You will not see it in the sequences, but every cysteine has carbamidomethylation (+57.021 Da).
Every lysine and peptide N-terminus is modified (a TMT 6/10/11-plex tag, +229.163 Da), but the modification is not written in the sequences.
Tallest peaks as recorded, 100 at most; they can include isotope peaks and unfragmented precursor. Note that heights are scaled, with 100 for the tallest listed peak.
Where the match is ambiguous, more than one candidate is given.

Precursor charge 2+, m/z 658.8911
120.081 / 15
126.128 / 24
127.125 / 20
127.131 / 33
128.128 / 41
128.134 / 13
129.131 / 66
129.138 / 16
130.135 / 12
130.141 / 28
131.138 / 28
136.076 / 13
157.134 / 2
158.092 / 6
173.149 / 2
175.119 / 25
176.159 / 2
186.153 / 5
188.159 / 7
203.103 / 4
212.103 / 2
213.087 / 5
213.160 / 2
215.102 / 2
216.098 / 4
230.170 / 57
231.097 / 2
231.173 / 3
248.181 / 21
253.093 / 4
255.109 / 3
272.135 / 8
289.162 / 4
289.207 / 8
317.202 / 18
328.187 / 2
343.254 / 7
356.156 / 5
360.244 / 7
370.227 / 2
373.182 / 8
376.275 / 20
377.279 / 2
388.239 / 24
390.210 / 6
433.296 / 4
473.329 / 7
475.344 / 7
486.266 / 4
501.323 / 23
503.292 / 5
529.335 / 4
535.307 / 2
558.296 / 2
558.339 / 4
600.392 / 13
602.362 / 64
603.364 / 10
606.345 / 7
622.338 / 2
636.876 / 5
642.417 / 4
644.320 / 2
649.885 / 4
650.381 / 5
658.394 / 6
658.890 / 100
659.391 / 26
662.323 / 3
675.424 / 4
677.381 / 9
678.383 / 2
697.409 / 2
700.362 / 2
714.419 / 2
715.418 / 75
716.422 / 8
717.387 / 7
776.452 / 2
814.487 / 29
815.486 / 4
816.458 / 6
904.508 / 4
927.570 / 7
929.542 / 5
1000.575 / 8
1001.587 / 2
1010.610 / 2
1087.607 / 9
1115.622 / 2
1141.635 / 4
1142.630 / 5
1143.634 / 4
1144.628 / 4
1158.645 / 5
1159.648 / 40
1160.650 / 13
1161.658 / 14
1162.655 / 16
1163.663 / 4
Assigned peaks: {"126.128": "reporter", "127.125": "reporter", "127.131": "reporter", "128.128": "reporter", "128.134": "reporter", "129.131": "reporter", "129.138": "reporter", "130.135": "reporter", "130.141": "reporter", "131.138": "reporter", "158.092": "y1-NH3", "175.119": "y1", "213.160": "int(IV)", "215.102": "int(VD)", "216.098": "int(TN)", "230.170": "cleaved tag", "231.173": "cleaved tag iso1", "272.135": "y2-NH3", "289.162": "y2", "289.207": "a1", "317.202": "b1", "328.187": "int(IVD)", "360.244": "a2", "370.227": "b2-H2O", "373.182": "y3-NH3", "388.239": "b2", "390.210": "y3", "473.329": "a3", "486.266": "y4-NH3", "501.323": "b3", "503.292": "y4", "600.392": "b4", "602.362": "y5", "603.364": "y5 iso1", "649.885": "precursor-H2O(2+)", "650.381": "precursor-NH3(2+)", "658.890": "precursor(2+)", "659.391": "precursor(2+) iso1", "697.409": "b5-H2O", "700.362": "y6-NH3", "715.418": "b5", "716.422": "b5 iso1", "717.387": "y6", "814.487": "b6", "815.486": "b6 iso1", "816.458": "y7", "927.570": "b7", "929.542": "y8", "1000.575": "y9", "1001.587": "y9 iso1", "1010.610": "b8-H2O"}
Candidate: SAIVDVLTNR (near certain)
Modifications: only the fixed ones
Bond coverage: 9 of 9
Protein's organism: Homo sapiens
Observed mass: 1315.768 Da

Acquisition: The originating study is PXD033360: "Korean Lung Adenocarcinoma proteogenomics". The origin of the sample is Homo sapiens. Experimental condition: material: lung tissue; clinical group: never-smoker lung adenocarcinoma without EGFR or ALK alteration; extract: tryptic peptides, high-pH reversed-phase fraction, global proteome; fraction: 16. The enzyme used for digestion was trypsin. Spectra were recorded on Q Exactive using HCD fragmentation.